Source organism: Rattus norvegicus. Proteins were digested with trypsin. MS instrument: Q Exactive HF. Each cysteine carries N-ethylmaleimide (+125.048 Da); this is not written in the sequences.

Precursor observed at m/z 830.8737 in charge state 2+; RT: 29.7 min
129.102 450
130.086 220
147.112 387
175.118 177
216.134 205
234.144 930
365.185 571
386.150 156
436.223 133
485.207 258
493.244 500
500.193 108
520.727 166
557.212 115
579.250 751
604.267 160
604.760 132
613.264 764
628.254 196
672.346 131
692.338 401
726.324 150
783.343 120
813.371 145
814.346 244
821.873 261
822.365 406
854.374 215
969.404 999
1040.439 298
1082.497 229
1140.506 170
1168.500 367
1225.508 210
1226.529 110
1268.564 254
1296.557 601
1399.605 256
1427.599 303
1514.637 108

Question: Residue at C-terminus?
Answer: It is lysine (K).

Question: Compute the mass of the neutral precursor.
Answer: That works out to 1659.733 Da: (m/z − 1.00728) × 2.

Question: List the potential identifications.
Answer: RYSGDFGADAQGAMSK
Certainty: 99%
Close rivals: nothing close

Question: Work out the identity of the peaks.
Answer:
* 969.404 = b9
* 234.144 = y2
* 613.264 = b12(2+)
* 579.250 = b5
* 1296.557 = b13
* 365.185 = y3
* 493.244 = y5
* 129.102 = y1-H2O
* 822.365 = p-NH3(2+)
* 692.338 = y7
* 147.112 = y1
* 1168.500 = b11
* 1427.599 = b14
* 1040.439 = b10
* 821.873 = p-H2O(2+)
* 485.207 = b9(2+)
* 1399.605 = a14
* 1268.564 = a13
* 1082.497 = y11
* 130.086 = y1-NH3
* 854.374 = b8
* 1225.508 = b12
* 216.134 = y2-H2O
* 1140.506 = a11
* 520.727 = b10(2+)
* 604.267 = y6-NH3
* 726.324 = b6
* 436.223 = y4
* 604.760 = b12-NH3(2+)
* 783.343 = b7
* 1514.637 = b15

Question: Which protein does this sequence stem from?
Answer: Myoglobin (Mb, Q9QZ76), residues 119 to 134.

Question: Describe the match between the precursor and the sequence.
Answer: Calculation gives m/z 830.8728, hence an error of +1.0 ppm.

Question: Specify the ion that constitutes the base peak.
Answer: The ion b9 accounts for m/z 969.404: the first 9 residues (RYSGDFGAD), charge 1+.